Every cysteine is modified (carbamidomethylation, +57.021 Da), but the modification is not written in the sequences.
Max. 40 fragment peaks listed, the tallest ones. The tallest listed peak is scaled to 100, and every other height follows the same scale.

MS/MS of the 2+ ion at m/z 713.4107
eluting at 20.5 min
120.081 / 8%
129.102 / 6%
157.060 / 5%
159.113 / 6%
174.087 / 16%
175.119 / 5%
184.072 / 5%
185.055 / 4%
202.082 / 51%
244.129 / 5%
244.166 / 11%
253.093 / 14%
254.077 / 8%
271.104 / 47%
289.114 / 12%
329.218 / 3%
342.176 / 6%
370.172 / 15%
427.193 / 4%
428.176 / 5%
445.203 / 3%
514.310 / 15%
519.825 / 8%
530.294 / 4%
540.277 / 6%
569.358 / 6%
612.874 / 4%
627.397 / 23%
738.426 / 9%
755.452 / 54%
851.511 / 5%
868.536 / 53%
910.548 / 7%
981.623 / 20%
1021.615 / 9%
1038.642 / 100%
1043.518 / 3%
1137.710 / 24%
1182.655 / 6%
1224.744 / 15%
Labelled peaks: 129.102 (y1-H2O), 174.087 (a2), 184.072 (b2-H2O), 185.055 (b2-NH3), 202.082 (b2), 244.129 (int SVG), 244.166 (y2), 271.104 (b3-H2O), 289.114 (b3), 370.172 (b4-H2O), 427.193 (b5-H2O), 428.176 (b5-NH3), 445.203 (b5), 514.310 (y4), 519.825 (y9^2), 540.277 (b6-H2O), 569.358 (y10^2), 612.874 (y11^2), 627.397 (y5), 738.426 (y6-NH3), 755.452 (y6), 851.511 (y7-NH3), 868.536 (y7), 981.623 (y8), 1021.615 (y9-NH3), 1038.642 (y9), 1137.710 (y10), 1182.655 (b11), 1224.744 (y11)
Candidate peptides:
1) NSSVGLIQLNRPK (secure)
Error: -2.2 ppm
Intensity explained: 89%
Backbone bonds with an ion: 9 of 12
Neutral mass: 1424.807 Da

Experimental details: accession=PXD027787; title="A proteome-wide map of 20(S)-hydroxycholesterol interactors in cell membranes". Sample: Mus musculus. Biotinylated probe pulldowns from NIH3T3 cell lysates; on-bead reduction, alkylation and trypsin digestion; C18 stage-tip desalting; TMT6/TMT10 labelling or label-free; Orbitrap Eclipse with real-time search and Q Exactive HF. Sample conditions: strain: NIH3T3; material: cell lysate; extract: biotinylated 20(S)-hydroxycholesterol probe pulldown. Protease: trypsin. Fragmented by HCD.